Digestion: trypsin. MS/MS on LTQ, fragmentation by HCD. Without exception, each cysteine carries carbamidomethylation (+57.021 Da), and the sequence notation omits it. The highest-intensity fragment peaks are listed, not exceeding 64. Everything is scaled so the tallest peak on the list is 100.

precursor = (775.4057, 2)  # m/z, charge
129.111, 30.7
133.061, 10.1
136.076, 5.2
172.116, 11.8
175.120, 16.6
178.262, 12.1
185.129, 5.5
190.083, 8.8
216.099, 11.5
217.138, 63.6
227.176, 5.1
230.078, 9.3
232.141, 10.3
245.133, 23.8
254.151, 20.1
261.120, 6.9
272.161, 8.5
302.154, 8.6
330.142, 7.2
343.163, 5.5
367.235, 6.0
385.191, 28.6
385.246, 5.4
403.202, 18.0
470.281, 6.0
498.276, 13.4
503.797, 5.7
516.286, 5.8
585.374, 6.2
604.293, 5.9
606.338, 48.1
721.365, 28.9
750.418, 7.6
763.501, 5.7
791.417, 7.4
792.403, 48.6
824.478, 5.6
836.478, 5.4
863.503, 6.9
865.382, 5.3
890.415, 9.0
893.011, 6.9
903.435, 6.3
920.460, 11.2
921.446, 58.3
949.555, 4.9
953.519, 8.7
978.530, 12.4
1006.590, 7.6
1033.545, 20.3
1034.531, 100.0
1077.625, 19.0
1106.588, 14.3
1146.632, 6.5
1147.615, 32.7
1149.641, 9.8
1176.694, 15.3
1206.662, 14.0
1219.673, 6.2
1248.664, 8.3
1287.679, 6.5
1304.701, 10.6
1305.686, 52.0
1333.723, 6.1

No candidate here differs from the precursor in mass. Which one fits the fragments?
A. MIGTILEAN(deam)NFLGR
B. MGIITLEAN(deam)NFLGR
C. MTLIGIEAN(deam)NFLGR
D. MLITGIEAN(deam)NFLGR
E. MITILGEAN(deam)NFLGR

Answer: A
Counting the matched b and y ions gives 14 for A, 10 for B, 8 for C, 10 for D and 8 for E.

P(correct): 95%
Labelled peaks: 175.120 (y1); 217.138 (a2); 227.176 (internal-IL); 230.078 (internal-N(deam)N); 232.141 (y2); 245.133 (b2); 254.151 (internal-IGT-H2O); 272.161 (internal-IGT); 302.154 (b3); 385.191 (b4-H2O); 385.246 (internal-IGTI); 403.202 (b4); 498.276 (b5-H2O); 516.286 (b5); 606.338 (y5); 721.365 (y6); 792.403 (y7); 903.435 (y8-H2O); 921.446 (y8); 1034.531 (y9); 1147.615 (y10); 1248.664 (y11); 1287.679 (y12-H2O); 1305.686 (y12)